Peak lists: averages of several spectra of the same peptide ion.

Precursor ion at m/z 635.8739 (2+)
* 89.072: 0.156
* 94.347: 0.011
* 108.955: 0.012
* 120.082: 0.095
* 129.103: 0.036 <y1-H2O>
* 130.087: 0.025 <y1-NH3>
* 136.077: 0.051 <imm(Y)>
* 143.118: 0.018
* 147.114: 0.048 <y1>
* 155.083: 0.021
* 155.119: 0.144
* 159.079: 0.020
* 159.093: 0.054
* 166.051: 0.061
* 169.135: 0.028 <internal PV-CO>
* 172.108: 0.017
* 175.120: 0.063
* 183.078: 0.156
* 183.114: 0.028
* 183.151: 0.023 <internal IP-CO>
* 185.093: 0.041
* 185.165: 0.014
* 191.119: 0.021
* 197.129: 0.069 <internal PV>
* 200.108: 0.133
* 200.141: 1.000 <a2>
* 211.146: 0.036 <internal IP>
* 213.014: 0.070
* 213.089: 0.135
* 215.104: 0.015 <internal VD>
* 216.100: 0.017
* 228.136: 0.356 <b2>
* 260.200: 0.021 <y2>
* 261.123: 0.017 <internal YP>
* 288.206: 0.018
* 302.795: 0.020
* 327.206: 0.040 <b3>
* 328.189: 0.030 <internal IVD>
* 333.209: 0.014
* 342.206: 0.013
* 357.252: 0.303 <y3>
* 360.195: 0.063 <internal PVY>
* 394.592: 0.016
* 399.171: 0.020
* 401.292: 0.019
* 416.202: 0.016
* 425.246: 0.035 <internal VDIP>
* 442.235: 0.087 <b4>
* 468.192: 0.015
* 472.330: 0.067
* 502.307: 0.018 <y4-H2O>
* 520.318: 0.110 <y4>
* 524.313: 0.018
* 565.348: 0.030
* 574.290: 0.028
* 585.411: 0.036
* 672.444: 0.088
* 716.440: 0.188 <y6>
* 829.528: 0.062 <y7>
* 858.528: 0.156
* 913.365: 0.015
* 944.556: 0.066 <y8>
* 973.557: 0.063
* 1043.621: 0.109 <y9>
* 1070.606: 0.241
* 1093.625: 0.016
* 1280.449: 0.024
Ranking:
#1 [Carbamidomethyl]-GIVDIPVYPLK - 0.99
Formula: C61H99N13O16; Calculated mass: 1269.7333 Da; Matched intensity: 56%; Protein: D-amino acid dehydrogenase (dadA, P0A6J5); Residues: 263-273; Protein's organism: Escherichia coli; Residues whose order the peaks leave open: G1-I2, P6-V7

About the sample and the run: Species sampled: Escherichia coli. Method used for fragmentation: HCD.